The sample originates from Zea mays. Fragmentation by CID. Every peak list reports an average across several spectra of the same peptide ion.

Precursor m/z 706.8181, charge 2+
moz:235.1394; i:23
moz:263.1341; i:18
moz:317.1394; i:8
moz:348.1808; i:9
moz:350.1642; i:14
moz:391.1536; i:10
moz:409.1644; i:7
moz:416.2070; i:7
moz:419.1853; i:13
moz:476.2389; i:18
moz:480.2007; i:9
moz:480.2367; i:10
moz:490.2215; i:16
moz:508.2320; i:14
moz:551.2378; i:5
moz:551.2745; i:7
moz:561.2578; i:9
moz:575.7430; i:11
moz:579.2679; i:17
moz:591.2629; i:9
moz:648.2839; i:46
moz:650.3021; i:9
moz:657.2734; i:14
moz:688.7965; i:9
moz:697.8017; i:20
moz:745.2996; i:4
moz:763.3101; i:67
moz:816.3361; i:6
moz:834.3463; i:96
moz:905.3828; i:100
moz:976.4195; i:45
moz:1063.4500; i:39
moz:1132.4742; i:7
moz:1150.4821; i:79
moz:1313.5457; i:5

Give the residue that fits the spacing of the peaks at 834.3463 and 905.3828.
Peak-to-peak difference 71.0365; matches alanine (A), residue mass 71.0371.

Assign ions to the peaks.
[(235.1394, "a2"), (263.1341, "b2"), (317.1394, "int. SSAA"), (348.1808, "y4"), (350.1642, "b3"), (409.1644, "y10-NH3(2+)"), (419.1853, "b4-H2O"), (476.2389, "y6"), (480.2007, "y12-NH3(2+)"), (480.2367, "a5"), (490.2215, "b5-H2O"), (508.2320, "b5"), (551.2745, "a6"), (561.2578, "b6-H2O"), (575.7430, "y14(2+)"), (579.2679, "b6"), (591.2629, "y7"), (648.2839, "y8"), (650.3021, "b7"), (657.2734, "y15(2+)"), (697.8017, "prec-H2O(2+)"), (745.2996, "y9-H2O"), (763.3101, "y9"), (816.3361, "y10-H2O"), (834.3463, "y10"), (905.3828, "y11"), (976.4195, "y12"), (1063.4500, "y13"), (1132.4742, "y14-H2O"), (1150.4821, "y14"), (1313.5457, "y15")]

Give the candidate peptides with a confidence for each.
VYSSAAADGDGAGSGK
Reliability: 99%